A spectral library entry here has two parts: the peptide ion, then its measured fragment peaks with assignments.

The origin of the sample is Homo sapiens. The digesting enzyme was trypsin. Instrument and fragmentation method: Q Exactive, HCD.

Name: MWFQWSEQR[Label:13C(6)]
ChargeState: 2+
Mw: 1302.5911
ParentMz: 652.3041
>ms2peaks
986.480; 100 <y7>
290.133; 97 <a2>
318.127; 62 <b2>
711.352; 58 <y5>
120.081; 44 <imm. F>
159.092; 42 <imm. W>
839.412; 40 <y6>
104.053; 33 <imm. M>
525.272; 29 <y4>
181.139; 23 <y1>
309.197; 23 <y2>
187.087; 21
159.059; 18
185.129; 15
183.150; 14
211.144; 14
803.386; 13
171.113; 13
245.110; 13
130.065; 12
276.134; 12 <internal-FQ>
143.119; 12
1172.567; 12 <y8>
822.382; 11 <y6-NH3>
157.134; 11
169.133; 10
110.072; 10
136.076; 10
101.072; 9 <imm. Q>
901.425; 8
165.103; 8
739.382; 8
201.123; 8
969.443; 7
835.503; 7
173.128; 7
787.382; 7
199.181; 6
155.127; 6
129.102; 6
306.160; 6 <internal-WF-CO>
167.020; 6
369.194; 6
694.324; 6 <y5-NH3>
132.081; 5
821.395; 5 <y6-H2O>
137.116; 5
197.128; 5
411.203; 5 <y6-H2O^2>
137.104; 5
185.165; 5
325.231; 5
109.611; 5
256.167; 5
324.229; 5
985.471; 5
186.087; 5
631.298; 5
334.156; 5 <internal-WF>
438.237; 5 <y3>
841.448; 4
147.113; 4
290.166; 4
1048.489; 4
Conf.: 99%